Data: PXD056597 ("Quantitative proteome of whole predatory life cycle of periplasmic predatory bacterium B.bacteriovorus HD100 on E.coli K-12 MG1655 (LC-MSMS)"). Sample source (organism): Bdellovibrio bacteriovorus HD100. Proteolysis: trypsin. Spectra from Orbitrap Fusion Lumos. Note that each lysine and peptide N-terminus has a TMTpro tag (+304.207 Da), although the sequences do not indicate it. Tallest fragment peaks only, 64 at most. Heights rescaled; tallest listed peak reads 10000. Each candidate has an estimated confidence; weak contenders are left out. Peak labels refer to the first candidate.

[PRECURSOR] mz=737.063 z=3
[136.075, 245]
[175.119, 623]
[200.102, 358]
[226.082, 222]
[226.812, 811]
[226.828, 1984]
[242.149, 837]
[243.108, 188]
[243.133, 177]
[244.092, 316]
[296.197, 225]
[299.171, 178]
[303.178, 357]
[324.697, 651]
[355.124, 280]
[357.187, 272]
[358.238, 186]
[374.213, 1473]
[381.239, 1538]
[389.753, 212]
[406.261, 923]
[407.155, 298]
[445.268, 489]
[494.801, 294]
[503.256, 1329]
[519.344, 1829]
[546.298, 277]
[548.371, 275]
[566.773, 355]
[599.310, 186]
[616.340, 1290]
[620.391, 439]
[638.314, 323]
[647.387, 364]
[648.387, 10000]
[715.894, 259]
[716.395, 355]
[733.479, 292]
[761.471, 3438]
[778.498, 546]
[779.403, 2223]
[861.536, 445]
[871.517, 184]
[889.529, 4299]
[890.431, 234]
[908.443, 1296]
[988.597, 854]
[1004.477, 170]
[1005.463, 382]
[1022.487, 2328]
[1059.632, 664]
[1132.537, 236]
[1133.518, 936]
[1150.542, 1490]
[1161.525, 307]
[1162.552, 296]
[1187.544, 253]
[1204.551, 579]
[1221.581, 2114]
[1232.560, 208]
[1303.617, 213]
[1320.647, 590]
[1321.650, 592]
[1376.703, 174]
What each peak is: 175.119 y(1), 303.178 y(2), 374.213 y(3), 503.256 y(4), 616.340 y(5), 779.403 y(6), 908.443 y(7), 1022.487 y(8), 1150.542 y(9), 1221.581 y(10), 1320.647 y(11), 406.261 b(1), 519.344 b(2), 648.387 b(3), 761.471 b(4), 889.529 b(5), 988.597 b(6), 1059.632 b(7), 357.187 y(3)-NH3, 599.310 y(5)-NH3, 890.431 y(7)-H2O, 1004.477 y(8)-H2O, 1005.463 y(8)-NH3, 1132.537 y(9)-H2O, 1133.518 y(9)-NH3, 566.773 y(9)-H2O^2+, 1204.551 y(10)-NH3, 1303.617 y(11)-NH3, 871.517 b(5)-H2O, 620.391 a(3), 733.479 a(4), 861.536 a(5), 200.102 int. AQ, 226.082 int. NE-H2O, 242.149 int. LQ, 243.108 int. QN, 243.133 int. LE, 244.092 int. NE, 299.171 int. QVA, 407.155 int. NEY, 136.075 immonium Y, 1321.650 y(11) 13C
Best match: TLELQVAQNEYLEAQR
Certainty: confident, 99%
Mods: only the fixed ones; Elemental formula: C90[13C]7H158N24[15N]2O32; Explained intensity: 82%; Backbone bonds with an ion: 15 of 15; Source protein: Putative outer membrane protein (Bd3059, Q6MIT9); Protein positions: 270-285; Neutral mass: 2208.167 Da; Residues the ladder does not order: none